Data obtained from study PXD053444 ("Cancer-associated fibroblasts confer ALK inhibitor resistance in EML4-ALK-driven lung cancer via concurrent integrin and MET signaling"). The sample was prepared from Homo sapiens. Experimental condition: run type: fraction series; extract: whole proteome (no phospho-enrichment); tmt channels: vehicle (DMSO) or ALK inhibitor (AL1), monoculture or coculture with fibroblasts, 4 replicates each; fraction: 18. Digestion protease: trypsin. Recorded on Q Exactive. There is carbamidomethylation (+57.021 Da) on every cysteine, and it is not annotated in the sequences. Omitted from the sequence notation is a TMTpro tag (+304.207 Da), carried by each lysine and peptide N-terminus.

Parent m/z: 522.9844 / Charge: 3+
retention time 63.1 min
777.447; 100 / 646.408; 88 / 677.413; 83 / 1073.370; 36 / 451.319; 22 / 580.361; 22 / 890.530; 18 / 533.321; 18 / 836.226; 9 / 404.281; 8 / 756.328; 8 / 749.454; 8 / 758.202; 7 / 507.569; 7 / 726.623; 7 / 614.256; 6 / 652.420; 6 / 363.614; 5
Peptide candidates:
#1 VELMLPEK (prob. 99%)
Mods: only the fixed ones
Precursor mass error: -2.2 ppm
Share of listed intensity explained: 80%
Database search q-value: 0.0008
Protein match: Mitochondrial pyruvate carrier 2 (MPC2, O95563)
Taxon: Homo sapiens
Residues the ladder does not order: none
Fragment annotation: b4 = 777.447, b3 = 646.408, y3 = 677.413, y1 = 451.319, y2 = 580.361, b5 = 890.530, b2 = 533.321, b1 = 404.281, a4 = 749.454